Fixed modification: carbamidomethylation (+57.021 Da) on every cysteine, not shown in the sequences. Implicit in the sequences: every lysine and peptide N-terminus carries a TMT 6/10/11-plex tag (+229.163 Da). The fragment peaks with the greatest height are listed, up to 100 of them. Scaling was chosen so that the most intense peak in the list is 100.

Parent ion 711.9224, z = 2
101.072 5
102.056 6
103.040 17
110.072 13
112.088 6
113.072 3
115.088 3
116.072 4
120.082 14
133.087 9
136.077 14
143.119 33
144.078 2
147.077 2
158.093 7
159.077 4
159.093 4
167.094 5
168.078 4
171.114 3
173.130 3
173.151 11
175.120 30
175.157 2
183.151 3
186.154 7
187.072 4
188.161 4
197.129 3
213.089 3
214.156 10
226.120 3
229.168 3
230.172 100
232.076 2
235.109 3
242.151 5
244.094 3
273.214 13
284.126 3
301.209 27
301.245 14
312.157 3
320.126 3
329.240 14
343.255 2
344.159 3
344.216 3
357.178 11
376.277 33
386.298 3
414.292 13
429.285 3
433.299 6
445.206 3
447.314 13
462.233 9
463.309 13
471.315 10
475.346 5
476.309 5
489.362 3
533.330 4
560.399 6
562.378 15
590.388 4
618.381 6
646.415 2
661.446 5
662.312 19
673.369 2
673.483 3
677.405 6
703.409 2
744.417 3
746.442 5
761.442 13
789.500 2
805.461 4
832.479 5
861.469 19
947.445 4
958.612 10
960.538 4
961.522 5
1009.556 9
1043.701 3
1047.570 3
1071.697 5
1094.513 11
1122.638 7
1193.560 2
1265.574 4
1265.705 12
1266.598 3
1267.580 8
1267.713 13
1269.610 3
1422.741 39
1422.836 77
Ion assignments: 376.277 is y1, 463.309 is y2, 562.378 is y3, 677.405 is y4, 805.461 is y5, 1009.556 is y7, 1122.638 is y8, 301.209 is b1, 414.292 is b2, 471.315 is b3, 618.381 is b4, 746.442 is b5, 861.469 is b6, 960.538 is b7, 1047.570 is b8, 273.214 is a1, 386.298 is a2, 590.388 is a4, 703.409 is parent-NH3++, 1422.836 is parent, 101.072 is Q immonium, 120.082 is F immonium, 230.172 is whole tag
Top candidate: ALGFQDVSK (confidence 99%)
Formula: C59[13C]8H109N13[15N]2O18 | Error: +1.3 ppm | Intensity explained: 43% | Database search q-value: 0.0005 | Order not shown by the fragments: none

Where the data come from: The sample was taken from Cupriavidus necator H16. The sample: strain: H16; material: cells. The protease here was trypsin. Run on Q Exactive. These are deconvoluted peaks, so an ion of higher charge, the precursor included, can appear at its 1+ m/z.